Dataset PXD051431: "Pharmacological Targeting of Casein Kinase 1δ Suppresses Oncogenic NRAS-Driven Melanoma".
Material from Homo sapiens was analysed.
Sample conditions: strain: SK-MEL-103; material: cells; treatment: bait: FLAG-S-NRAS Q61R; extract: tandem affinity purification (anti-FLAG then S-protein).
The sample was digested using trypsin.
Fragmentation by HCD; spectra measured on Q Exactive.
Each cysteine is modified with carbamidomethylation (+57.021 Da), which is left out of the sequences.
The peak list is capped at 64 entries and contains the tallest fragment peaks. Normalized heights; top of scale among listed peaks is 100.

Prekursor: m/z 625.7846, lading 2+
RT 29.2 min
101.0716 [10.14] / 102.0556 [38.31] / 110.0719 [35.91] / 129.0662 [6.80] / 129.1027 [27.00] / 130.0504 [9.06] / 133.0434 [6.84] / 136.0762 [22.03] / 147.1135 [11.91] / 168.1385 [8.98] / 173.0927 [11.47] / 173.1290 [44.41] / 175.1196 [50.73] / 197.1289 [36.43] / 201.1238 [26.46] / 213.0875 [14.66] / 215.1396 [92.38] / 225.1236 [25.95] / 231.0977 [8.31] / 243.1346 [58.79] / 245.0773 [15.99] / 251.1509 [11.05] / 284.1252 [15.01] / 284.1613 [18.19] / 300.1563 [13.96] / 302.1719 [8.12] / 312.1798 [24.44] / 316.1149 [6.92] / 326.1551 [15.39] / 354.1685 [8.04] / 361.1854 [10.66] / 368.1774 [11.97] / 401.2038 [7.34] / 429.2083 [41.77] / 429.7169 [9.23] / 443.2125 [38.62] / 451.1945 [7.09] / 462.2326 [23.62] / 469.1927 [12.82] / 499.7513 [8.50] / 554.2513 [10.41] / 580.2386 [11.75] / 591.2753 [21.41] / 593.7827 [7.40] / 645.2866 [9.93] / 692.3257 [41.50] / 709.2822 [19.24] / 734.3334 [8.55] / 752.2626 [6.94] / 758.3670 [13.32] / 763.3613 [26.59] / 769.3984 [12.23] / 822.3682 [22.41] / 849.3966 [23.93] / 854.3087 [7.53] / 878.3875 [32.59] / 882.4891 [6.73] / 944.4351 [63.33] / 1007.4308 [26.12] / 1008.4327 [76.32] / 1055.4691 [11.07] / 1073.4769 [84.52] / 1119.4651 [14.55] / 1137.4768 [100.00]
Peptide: VE(me)GELEEM(ox)ER (0.25)
What each peak is:
101.0716 [10.14] = unassigned / 102.0556 [38.31] = imm(E) / 110.0719 [35.91] = unassigned / 129.0662 [6.80] = unassigned / 129.1027 [27.00] = unassigned / 130.0504 [9.06] = unassigned / 133.0434 [6.84] = unassigned / 136.0762 [22.03] = unassigned / 147.1135 [11.91] = unassigned / 168.1385 [8.98] = unassigned / 173.0927 [11.47] = unassigned / 173.1290 [44.41] = unassigned / 175.1196 [50.73] = y1 / 197.1289 [36.43] = unassigned / 201.1238 [26.46] = unassigned / 213.0875 [14.66] = unassigned / 215.1396 [92.38] = a2 / 225.1236 [25.95] = b2-H2O / 231.0977 [8.31] = unassigned / 243.1346 [58.79] = b2 / 245.0773 [15.99] = unassigned / 251.1509 [11.05] = unassigned / 284.1252 [15.01] = unassigned / 284.1613 [18.19] = unassigned / 300.1563 [13.96] = b3 / 302.1719 [8.12] = unassigned / 312.1798 [24.44] = unassigned / 316.1149 [6.92] = unassigned / 326.1551 [15.39] = unassigned / 354.1685 [8.04] = unassigned / 361.1854 [10.66] = unassigned / 368.1774 [11.97] = unassigned / 401.2038 [7.34] = unassigned / 429.2083 [41.77] = unassigned / 429.7169 [9.23] = unassigned / 443.2125 [38.62] = E(me)GEL internal / 451.1945 [7.09] = y3 / 462.2326 [23.62] = unassigned / 469.1927 [12.82] = unassigned / 499.7513 [8.50] = unassigned / 554.2513 [10.41] = unassigned / 580.2386 [11.75] = y4 / 591.2753 [21.41] = unassigned / 593.7827 [7.40] = parent-CH4SO++ / 645.2866 [9.93] = y5-CH4SO / 692.3257 [41.50] = unassigned / 709.2822 [19.24] = y5 / 734.3334 [8.55] = unassigned / 752.2626 [6.94] = unassigned / 758.3670 [13.32] = y6-CH4SO / 763.3613 [26.59] = unassigned / 769.3984 [12.23] = unassigned / 822.3682 [22.41] = y6 / 849.3966 [23.93] = unassigned / 854.3087 [7.53] = unassigned / 878.3875 [32.59] = unassigned / 882.4891 [6.73] = unassigned / 944.4351 [63.33] = y8-CH4SO / 1007.4308 [26.12] = unassigned / 1008.4327 [76.32] = y8 / 1055.4691 [11.07] = unassigned / 1073.4769 [84.52] = unassigned / 1119.4651 [14.55] = unassigned / 1137.4768 [100.00] = unassigned